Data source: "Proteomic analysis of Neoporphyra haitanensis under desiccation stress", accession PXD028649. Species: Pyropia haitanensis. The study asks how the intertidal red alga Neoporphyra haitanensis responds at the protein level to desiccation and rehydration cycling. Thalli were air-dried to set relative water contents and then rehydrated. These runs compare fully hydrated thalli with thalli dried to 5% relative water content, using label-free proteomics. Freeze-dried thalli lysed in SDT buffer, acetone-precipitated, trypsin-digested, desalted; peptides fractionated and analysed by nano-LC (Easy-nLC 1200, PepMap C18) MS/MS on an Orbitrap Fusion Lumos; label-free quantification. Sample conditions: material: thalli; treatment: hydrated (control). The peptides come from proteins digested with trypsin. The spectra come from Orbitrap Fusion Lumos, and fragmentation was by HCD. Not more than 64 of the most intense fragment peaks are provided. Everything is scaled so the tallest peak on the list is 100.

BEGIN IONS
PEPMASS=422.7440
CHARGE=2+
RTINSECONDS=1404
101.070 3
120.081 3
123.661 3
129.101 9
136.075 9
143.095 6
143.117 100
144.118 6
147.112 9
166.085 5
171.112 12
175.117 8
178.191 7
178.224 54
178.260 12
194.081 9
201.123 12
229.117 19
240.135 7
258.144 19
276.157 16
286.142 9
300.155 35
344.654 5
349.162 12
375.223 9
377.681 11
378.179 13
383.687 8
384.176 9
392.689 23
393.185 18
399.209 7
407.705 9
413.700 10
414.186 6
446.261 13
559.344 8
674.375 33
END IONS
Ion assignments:
147.112 → y1+
276.157 → y2+
375.223 → y3+
446.261 → y4+
559.344 → y5+
674.375 → y6+
171.112 → b2+
286.142 → b3+
129.101 → y1-H2O+
143.117 → a2+
258.144 → a3+
201.123 → ID-CO internal
229.117 → ID internal
300.155 → DLA internal
144.118 → a2+ 13C
Suggested sequence: GIDLAVEK, probability 0.99
Modifications: none
Elemental formula: C37H65N9O13
Precursor error: +3.9 ppm
Bonds covered: 6 of 7
Measured neutral mass: 843.473 Da
Stretches of unproven order: G1-I2